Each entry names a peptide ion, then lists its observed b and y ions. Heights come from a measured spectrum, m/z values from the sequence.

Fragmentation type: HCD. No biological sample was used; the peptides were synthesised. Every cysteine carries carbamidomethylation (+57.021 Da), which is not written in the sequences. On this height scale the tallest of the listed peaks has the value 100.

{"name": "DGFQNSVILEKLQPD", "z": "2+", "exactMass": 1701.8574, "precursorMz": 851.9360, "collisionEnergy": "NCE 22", "data": [[231.098, 100, "y2"], [1472.774, 40, "b13"], [736.891, 16, "b13^2"], [955.546, 16, "y8"], [842.462, 13, "y7"], [600.335, 9, "y5"], [729.378, 8, "y6"], [861.410, 7, "b8"], [748.326, 6, "b7"], [1103.537, 6, "b10"], [1344.716, 6, "b12"], [359.156, 4, "y3"], [649.258, 4, "b6"], [974.494, 4, "b9"], [1054.614, 4, "y9"], [1141.646, 4, "y10"], [320.124, 3, "b3"], [448.183, 3, "b4"], [562.226, 3, "b5"], [672.862, 3, "b12^2"], [692.378, 3, "y12^2"], [1255.689, 3, "y11"], [785.417, 1, "b14^2"], [1231.632, 1, "b11"]]}

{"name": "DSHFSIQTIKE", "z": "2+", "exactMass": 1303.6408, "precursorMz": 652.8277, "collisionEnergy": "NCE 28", "data": [[276.155, 100, "y2"], [551.798, 55, "y9^2"], [340.125, 52, "b3"], [965.530, 30, "y8"], [818.462, 29, "y7"], [487.194, 27, "b4"], [916.416, 22, "b8"], [595.314, 20, "y10^2"], [815.368, 20, "b7"], [574.226, 17, "b5"], [389.239, 14, "y3"], [1029.500, 14, "b9"], [490.287, 13, "y4"], [687.310, 13, "b6"], [458.712, 9, "b8^2"], [618.346, 8, "y5"], [148.060, 6, "y1"], [731.430, 6, "y6"], [408.188, 4, "b7^2"], [579.301, 3, "b10^2"], [203.066, 1, "b2"]]}

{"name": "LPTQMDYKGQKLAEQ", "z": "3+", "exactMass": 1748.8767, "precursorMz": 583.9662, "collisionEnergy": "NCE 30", "data": [[147.076, 100, "y1"], [770.377, 87, "y13^2"], [532.790, 79, "y9^2"], [818.904, 75, "y14^2"], [773.415, 46, "y7"], [686.318, 35, "b6"], [719.853, 31, "y12^2"], [655.824, 29, "y11^2"], [211.144, 27, "b2"], [802.411, 17, "b14^2"], [451.259, 15, "y8^2"], [588.335, 13, "y5"], [276.119, 12, "y2"], [590.304, 12, "y10^2"], [645.829, 10, "b11^2"], [312.192, 8, "b3"], [347.156, 8, "y3"], [440.250, 8, "b4"], [460.240, 8, "y4"], [737.890, 8, "b13^2"], [901.510, 8, "y8"], [571.291, 6, "b5"], [1064.573, 6, "y9"], [1179.600, 6, "y10"], [716.394, 4, "y6"], [849.381, 4, "b7"], [1310.641, 4, "y11"], [581.782, 2, "b10^2"]]}

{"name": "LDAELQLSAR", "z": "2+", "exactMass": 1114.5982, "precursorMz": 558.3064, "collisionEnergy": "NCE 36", "data": [[687.415, 100, "y6"], [229.118, 91, "b2"], [574.331, 80, "y5"], [887.495, 74, "y8"], [446.272, 53, "y4"], [1002.521, 51, "y9"], [816.457, 41, "y7"], [333.188, 34, "y3"], [300.155, 29, "b3"], [175.119, 28, "y1"], [429.198, 16, "b4"], [246.156, 10, "y2"], [870.457, 3, "b8"], [344.211, 2, "y6^2"], [542.282, 2, "b5"]]}

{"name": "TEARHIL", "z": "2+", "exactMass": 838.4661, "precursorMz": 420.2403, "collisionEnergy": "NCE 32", "data": [[595.295, 100, "b5"], [609.383, 53, "y5"], [458.236, 41, "b4"], [298.151, 21, "b5^2"], [738.426, 21, "y6"], [231.098, 11, "b2"], [245.186, 8, "y2"], [354.693, 7, "b6^2"], [708.379, 7, "b6"], [132.102, 6, "y1"], [382.245, 6, "y3"], [538.346, 5, "y4"], [305.195, 4, "y5^2"], [369.716, 3, "y6^2"], [302.135, 1, "b3"]]}

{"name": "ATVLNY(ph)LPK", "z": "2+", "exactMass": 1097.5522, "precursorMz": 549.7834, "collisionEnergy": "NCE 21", "data": [[827.406, 100, "y6"], [714.322, 80, "y5"], [463.741, 72, "y7^2"], [926.475, 39, "y7"], [244.166, 31, "y2"], [173.092, 26, "b2"], [272.160, 19, "b3"], [385.245, 19, "b4"], [514.265, 16, "y8^2"], [600.279, 15, "y4"], [357.250, 14, "y3"], [855.401, 13, "b7"], [414.207, 7, "y6^2"], [499.287, 4, "b5"], [742.317, 4, "b6"], [147.113, 3, "y1"], [952.454, 1, "b8"]]}